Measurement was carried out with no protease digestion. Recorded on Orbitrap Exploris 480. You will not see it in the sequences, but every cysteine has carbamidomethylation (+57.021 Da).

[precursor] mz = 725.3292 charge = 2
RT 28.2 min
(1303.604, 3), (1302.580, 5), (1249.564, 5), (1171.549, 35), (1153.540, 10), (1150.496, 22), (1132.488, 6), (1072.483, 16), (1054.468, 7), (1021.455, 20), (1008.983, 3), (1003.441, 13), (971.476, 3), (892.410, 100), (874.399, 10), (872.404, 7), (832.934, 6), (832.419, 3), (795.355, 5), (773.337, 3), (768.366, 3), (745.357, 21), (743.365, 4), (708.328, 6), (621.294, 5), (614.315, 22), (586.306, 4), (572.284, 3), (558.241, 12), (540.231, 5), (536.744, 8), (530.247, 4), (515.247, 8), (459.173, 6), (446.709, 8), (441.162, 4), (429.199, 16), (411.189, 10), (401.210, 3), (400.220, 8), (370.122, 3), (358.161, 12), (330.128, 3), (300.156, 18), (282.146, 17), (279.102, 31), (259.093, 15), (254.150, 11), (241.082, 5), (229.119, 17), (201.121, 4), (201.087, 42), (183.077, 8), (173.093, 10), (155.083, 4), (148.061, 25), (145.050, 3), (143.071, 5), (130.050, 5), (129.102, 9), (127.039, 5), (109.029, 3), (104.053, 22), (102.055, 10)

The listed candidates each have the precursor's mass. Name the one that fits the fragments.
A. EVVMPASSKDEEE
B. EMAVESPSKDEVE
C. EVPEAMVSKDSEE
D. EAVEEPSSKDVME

Candidate D: EAVEEPSSKDVME. The b and y ion matches total 3 for A, 2 for B, 4 for C and 18 for D.

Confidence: high, 99%
Peak identities: a1 102.06; imm. M 104.05; y1-H2O 130.05; y1 148.06; a2 173.09; b2-H2O 183.08; b2 201.09; internal VE 229.12; internal EE-H2O 241.08; internal EE 259.09; y2 279.10; b3-H2O 282.15; b3 300.16; internal VEE 358.16; internal PSSK 400.22; b4-H2O 411.19; b4 429.20; y8^2 446.71; internal PSSKD 515.25; a5 530.25; b10^2 536.74; b5-H2O 540.23; b5 558.24; internal PSSKDV 614.32; y5 621.29; y6 708.33; y7 795.36; y8-H2O 874.40; y8 892.41; y9-H2O 1003.44; y9 1021.46; b10-H2O 1054.47; b10 1072.48; y10-H2O 1132.49; y10 1150.50; b11-H2O 1153.54; b11 1171.55; y11 1249.56; b12 1302.58